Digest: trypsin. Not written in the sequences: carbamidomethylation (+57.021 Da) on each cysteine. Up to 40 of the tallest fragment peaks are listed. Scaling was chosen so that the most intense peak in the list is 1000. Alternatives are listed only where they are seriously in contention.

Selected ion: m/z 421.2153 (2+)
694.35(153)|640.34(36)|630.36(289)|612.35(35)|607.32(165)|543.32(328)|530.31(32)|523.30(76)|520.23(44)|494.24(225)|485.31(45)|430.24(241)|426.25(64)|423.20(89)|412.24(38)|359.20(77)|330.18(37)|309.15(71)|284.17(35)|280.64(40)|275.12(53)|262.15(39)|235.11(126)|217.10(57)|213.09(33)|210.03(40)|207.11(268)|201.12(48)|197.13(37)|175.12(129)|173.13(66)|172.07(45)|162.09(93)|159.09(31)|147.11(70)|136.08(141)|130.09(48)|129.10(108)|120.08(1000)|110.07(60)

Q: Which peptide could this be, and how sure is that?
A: FSLATM[+15.9949]R
Certainty: secure, 99%

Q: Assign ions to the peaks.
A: 120.08 = imm(F), 173.13 = int(SL-CO), 175.12 = y1, 201.12 = int(SL), 207.11 = a2, 217.10 = b2-H2O, 235.11 = b2, 330.18 = b3-H2O, 359.20 = y3-CH4SO, 423.20 = y3, 430.24 = y4-CH4SO, 494.24 = y4, 543.32 = y5-CH4SO, 607.32 = y5, 630.36 = y6-CH4SO, 694.35 = y6

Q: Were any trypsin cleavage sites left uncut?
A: No missed sites.

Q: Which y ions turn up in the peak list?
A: y1, y3, y4, y5 and y6.

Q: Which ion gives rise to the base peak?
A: The ion imm(F) gives the peak at m/z 120.08; it corresponds to the immonium ion of phenylalanine.

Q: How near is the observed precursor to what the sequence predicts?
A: From the calculated m/z, 421.2155, an error of -0.4 ppm follows.